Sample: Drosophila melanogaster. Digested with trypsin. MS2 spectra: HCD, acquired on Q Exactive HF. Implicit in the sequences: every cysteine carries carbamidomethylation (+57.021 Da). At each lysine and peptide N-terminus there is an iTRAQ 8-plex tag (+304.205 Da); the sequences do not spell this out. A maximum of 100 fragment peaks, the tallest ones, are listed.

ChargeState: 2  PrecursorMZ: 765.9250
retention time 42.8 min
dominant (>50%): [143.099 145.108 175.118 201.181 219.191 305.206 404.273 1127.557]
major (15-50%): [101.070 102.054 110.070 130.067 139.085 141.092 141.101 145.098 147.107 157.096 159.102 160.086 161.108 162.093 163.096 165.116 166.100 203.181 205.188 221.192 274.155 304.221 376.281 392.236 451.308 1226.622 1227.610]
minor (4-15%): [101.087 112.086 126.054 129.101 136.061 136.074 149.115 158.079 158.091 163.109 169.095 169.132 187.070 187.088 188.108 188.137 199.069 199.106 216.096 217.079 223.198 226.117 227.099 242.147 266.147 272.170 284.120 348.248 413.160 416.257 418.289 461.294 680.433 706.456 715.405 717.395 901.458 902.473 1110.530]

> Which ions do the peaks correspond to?
101.070,imm Q
102.054,imm E
112.086,imm R-NH3
158.091,y1-NH3
175.118,y1
284.120,PEG internal
376.281,a1
404.273,b1
413.160,PEGE internal
416.257,y3
715.405,y6
901.458,y8
1110.530,y10-NH3
1127.557,y10
1226.622,b9-NH3

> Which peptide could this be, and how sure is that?
VPEGELGEQLR - confident, 98%

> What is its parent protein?
Eukaryotic translation initiation factor 5A (eEF5, Q9GU68), residues 116 to 126.

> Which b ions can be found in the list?
b1.

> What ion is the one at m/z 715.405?
That peak, m/z 715.405, is y6: the last 6 residues (LGEQLR), charge 1+.